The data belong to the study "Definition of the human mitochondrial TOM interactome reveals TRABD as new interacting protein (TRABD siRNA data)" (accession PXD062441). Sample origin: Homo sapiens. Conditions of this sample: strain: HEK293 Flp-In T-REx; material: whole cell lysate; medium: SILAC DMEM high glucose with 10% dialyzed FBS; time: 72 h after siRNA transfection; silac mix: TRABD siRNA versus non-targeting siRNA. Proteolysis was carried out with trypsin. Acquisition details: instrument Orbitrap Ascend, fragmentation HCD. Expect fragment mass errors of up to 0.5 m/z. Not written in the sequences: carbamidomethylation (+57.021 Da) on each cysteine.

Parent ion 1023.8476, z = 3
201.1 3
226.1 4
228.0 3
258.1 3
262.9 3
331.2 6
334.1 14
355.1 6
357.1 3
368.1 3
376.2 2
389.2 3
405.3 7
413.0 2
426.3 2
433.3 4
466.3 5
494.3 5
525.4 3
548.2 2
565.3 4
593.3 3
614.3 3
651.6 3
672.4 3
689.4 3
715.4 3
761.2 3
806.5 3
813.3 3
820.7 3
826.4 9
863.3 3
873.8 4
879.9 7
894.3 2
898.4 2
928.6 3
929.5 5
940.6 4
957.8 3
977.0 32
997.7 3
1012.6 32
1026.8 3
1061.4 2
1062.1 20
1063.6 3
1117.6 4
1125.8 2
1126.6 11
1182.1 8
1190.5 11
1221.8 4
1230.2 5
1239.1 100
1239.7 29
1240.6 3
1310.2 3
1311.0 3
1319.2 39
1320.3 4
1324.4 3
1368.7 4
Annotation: 1239.1 y20^2, 1319.2 y21^2, 1012.6 y16^2, 977.0 y15^2, 1062.1 y17^2 or b18-18^2, 334.1 b3, 1126.6 y18^2, 1190.5 y19^2, 826.4 y20^3, 1368.7 y22^2, 433.3 b4, 806.5 y12^2, 928.6 y14^2, 672.4 b6-18, 593.3 b5
Best hit: LGYVCPQEVAPMLQQFIR(+10)PWCTSLR(+10)
Conf.: 99%
Next best: -
Modified residues: a heavy SILAC label on R18 and a heavy SILAC label on R25; Error: -3.0 ppm; Backbone bonds with an ion: 9 of 24; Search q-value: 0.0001; Stretches of unproven order: L1-Y3, E8-V9, M12-L13, Q14-R25